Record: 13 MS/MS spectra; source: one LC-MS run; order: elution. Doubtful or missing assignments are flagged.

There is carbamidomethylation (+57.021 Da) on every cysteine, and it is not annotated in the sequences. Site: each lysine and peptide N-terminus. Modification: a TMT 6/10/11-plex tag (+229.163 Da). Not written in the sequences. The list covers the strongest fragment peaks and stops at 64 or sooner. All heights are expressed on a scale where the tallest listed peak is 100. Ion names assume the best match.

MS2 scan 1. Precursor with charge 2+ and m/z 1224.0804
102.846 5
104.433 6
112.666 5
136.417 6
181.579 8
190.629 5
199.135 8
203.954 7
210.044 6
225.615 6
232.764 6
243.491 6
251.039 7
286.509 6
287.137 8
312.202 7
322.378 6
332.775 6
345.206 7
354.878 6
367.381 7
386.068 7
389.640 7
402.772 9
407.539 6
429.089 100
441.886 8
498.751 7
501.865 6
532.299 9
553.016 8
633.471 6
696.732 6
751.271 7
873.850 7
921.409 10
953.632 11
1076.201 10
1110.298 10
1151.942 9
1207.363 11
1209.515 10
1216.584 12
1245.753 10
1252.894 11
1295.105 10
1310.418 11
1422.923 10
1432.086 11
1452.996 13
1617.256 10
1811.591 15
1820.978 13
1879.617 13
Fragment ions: no assignments
Peptide: no confident match

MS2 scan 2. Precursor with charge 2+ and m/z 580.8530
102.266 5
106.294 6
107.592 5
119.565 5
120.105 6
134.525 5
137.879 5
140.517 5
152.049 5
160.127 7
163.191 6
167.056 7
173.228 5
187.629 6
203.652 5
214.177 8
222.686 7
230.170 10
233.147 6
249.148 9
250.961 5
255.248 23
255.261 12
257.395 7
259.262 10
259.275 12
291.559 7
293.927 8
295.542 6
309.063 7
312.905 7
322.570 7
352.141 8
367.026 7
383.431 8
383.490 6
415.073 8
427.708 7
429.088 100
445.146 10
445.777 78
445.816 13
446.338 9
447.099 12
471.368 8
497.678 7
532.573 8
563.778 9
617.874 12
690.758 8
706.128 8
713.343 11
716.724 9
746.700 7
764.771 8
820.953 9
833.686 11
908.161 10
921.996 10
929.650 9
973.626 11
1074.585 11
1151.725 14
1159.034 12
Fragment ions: no assignments
Peptide: no peptide assigned

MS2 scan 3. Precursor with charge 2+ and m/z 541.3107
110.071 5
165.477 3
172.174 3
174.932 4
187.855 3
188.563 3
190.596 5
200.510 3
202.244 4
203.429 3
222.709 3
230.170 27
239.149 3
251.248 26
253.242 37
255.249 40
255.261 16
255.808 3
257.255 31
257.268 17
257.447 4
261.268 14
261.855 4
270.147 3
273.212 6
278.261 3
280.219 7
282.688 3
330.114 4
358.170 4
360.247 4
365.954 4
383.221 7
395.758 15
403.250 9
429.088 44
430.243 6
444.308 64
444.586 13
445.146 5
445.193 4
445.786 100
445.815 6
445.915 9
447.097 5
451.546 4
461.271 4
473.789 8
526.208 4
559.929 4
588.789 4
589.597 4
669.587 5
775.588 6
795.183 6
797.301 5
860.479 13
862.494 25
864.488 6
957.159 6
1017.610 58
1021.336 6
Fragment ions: no assignments
Peptide: no confident match

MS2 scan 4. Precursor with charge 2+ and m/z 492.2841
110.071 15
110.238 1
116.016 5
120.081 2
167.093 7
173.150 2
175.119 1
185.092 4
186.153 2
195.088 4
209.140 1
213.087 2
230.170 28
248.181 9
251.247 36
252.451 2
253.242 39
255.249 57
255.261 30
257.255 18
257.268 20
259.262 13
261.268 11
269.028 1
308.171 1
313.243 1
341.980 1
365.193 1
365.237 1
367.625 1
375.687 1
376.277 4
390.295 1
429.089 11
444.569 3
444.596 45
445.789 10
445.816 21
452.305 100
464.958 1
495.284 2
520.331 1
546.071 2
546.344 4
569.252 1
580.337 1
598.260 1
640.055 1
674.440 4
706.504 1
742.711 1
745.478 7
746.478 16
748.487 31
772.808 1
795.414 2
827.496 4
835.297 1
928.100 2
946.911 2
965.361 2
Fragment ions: no assignments
Peptide: none found

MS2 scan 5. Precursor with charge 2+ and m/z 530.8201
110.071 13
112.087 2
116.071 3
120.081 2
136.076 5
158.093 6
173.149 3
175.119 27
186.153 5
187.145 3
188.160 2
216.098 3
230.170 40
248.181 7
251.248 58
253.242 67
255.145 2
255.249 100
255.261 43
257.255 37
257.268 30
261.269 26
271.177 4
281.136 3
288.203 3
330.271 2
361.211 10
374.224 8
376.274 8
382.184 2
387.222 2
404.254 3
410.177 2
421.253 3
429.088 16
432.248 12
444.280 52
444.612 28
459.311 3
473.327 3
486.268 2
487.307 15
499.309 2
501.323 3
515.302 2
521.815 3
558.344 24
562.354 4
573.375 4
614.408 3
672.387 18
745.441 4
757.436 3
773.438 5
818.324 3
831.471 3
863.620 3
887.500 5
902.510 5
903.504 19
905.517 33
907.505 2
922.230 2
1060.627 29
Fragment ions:
* 230.170 = whole tag
* 1060.627 = p
* 175.119 = y1
* 558.344 = b4
* 672.387 = b5
* 487.307 = b3
* 374.224 = b2
* 158.093 = y1-NH3
* 773.438 = b6
* 745.441 = a6
* 271.177 = y2-NH3
* 288.203 = y2
* 459.311 = a3
* 521.815 = p-H2O^2
* 486.268 = y4-NH3
* 112.087 = Imm-R-NH3
Peptide: GSLANTLR (prob. 85%)
Explained intensity: 23%
Organism: Cyprinodon variegatus
Order not fixed by the main ion series: G1-S2

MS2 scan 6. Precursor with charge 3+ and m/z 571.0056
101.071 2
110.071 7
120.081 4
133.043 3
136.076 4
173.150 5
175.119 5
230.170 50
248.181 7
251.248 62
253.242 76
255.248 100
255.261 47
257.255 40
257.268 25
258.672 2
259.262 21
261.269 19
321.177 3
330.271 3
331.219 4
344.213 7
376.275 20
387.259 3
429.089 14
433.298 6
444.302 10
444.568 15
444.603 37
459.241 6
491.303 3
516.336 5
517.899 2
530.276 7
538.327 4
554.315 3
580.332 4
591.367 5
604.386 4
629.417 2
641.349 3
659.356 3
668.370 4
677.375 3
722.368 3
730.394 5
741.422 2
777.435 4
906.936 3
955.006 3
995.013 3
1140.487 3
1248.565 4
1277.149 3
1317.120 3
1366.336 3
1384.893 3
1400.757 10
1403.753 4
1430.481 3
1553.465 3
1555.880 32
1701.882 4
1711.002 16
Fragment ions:
* 230.170 = whole tag
* 376.275 = y1
* 1711.002 = p
* 344.213 = b1
* 530.276 = b3
* 591.367 = y6^2
* 604.386 = y3
* 136.076 = Imm-Y
* 668.370 = b8^2
* 387.259 = a2
* 491.303 = y2
* 554.315 = b6^2
Peptide: NADGYKLDK (prob. 65%)

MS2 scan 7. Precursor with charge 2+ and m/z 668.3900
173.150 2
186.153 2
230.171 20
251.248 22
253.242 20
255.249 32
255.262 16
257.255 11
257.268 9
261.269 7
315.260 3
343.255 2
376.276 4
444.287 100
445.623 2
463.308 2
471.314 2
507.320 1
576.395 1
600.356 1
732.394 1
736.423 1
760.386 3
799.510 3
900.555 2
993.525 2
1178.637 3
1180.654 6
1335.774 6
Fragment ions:
* 230.171 = whole tag
* 1335.774 = p
* 376.276 = y1
* 315.260 = a1
* 760.386 = b4
* 343.255 = b1
* 471.314 = b2
* 993.525 = y6
* 463.308 = y2
* 600.356 = b3
* 736.423 = y4
* 732.394 = a4
* 576.395 = y3
Peptide: LQECLSK (prob. 90%)
Explained intensity: 17%
Order not fixed by the main ion series: none

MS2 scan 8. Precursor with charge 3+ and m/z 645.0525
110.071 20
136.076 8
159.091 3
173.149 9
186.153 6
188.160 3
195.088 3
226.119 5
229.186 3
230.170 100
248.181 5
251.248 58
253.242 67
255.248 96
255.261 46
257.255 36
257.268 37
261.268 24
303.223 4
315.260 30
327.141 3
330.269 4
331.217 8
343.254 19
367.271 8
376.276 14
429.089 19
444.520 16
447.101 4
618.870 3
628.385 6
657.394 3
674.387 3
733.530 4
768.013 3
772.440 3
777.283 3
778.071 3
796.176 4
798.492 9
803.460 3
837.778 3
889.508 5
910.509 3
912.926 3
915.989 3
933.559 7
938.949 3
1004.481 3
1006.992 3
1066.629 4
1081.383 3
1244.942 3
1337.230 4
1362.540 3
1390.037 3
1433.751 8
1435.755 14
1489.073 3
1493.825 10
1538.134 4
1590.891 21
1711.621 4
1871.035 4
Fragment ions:
* 230.170 = whole tag
* 315.260 = a1
* 1590.891 = y10
* 343.254 = b1
* 376.276 = y1
* 1493.825 = y9
* 367.271 = y2^2
* 733.530 = y2
* 1066.629 = y5
* 618.870 = y7^2
* 674.387 = y8-H2O^2
Peptide: IPQEGIMSDKK (prob. 60%)

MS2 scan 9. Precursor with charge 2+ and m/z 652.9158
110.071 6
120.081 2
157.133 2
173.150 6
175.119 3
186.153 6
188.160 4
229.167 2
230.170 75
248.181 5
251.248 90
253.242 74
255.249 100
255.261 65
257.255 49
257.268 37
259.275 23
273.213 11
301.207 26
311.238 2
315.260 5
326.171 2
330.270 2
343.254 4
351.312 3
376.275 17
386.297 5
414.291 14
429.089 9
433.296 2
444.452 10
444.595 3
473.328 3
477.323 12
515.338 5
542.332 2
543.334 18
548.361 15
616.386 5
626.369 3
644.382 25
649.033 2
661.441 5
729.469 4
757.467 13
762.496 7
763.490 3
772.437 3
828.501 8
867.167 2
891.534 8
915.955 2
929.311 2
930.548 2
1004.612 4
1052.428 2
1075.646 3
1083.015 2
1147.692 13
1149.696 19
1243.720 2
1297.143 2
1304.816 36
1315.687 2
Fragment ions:
* 230.170 = whole tag
* 1304.816 = p
* 301.207 = b1
* 644.382 = b4
* 543.334 = b3
* 376.275 = y1
* 548.361 = y3
* 414.291 = b2
* 757.467 = b5
* 477.323 = y2
* 273.213 = a1
* 891.534 = y6
* 828.501 = b6
* 762.496 = y5
* 616.386 = a4
* 661.441 = y4
* 515.338 = a3
* 386.297 = a2
* 729.469 = a5
* 1004.612 = y7
* 626.369 = b4-H2O
Peptide: ALETIATK (prob. 98%)
Explained intensity: 35%
Organism: Cyprinodon variegatus
Order not fixed by the main ion series: none

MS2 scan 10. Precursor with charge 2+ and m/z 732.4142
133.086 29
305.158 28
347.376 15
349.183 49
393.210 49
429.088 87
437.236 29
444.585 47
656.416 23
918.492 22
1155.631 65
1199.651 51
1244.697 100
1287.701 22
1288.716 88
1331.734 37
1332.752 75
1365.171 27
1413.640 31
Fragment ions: no assignments
Peptide: no reliable match

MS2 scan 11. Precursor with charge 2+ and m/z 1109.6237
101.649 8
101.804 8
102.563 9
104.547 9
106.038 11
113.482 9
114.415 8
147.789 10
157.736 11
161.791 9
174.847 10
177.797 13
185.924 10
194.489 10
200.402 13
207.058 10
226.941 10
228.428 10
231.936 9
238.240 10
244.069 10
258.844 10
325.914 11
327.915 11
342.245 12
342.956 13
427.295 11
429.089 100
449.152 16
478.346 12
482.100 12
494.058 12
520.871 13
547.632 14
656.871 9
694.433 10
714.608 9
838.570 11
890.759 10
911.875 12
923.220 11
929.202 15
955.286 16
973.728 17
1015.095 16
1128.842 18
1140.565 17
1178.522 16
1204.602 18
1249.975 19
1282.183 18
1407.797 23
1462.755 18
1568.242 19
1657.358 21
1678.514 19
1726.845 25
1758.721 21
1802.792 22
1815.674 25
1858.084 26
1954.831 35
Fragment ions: no assignments
Peptide: not identified

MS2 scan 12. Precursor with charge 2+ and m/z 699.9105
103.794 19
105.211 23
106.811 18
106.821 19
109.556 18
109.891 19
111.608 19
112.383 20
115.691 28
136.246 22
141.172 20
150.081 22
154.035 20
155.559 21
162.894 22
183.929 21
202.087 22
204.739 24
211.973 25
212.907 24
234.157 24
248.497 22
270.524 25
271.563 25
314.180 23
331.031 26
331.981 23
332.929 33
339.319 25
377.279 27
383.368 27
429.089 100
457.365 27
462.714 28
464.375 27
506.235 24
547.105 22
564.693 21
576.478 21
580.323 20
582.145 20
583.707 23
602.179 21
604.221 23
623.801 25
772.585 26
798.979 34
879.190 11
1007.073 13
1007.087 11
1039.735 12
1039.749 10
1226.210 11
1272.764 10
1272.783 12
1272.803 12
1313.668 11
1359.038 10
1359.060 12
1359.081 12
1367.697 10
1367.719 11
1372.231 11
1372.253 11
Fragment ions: no assignments
Peptide: none found

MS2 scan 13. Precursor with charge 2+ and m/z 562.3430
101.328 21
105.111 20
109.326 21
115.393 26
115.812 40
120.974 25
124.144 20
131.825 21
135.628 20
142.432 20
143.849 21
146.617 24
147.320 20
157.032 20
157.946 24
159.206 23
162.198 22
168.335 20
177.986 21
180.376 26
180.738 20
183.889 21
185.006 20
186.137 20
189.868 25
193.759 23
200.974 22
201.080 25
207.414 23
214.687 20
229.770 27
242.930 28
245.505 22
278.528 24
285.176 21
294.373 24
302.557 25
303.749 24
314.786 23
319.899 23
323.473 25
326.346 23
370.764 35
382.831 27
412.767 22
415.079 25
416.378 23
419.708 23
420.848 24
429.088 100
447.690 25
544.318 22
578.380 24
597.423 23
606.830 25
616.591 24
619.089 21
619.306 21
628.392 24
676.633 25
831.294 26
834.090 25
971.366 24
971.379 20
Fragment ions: no assignments
Peptide: unknown

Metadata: This one is from Cyprinodon variegatus. For digestion, trypsin was used. Source instrument: LTQ Orbitrap Elite.